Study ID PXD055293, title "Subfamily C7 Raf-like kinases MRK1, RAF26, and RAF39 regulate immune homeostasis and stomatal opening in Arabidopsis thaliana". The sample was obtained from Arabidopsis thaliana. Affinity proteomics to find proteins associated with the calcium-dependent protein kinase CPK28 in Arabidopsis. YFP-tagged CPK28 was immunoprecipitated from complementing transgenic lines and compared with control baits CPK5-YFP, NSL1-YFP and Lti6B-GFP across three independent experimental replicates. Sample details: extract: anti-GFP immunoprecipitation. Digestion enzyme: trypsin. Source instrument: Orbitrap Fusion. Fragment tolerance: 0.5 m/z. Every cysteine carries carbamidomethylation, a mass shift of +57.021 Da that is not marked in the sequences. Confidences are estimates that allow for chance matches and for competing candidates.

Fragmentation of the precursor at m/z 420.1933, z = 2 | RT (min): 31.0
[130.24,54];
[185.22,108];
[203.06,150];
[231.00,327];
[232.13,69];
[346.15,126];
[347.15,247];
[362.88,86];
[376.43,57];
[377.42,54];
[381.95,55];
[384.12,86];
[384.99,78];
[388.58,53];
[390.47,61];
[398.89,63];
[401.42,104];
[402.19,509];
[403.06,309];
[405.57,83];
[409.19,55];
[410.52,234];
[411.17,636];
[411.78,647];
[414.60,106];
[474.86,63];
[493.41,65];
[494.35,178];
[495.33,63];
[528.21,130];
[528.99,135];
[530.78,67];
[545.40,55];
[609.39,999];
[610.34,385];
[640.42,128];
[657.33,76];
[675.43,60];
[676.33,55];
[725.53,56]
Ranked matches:
1) DDDFSLK (confidence 0.90)
Mods: none | Elemental formula: C36H54N8O15 | Error: +1.4 ppm | Backbone bonds with an ion: 4 of 6
Annotation: 203.06 a2+; 231.00 b2+; 346.15 b3+; 347.15 y3+; 362.88 y6++; 411.17 p-H2O++; 494.35 y4+; 495.33 y4+ 13C; 609.39 y5+; 610.34 y5+ 13C; 675.43 b6-H2O+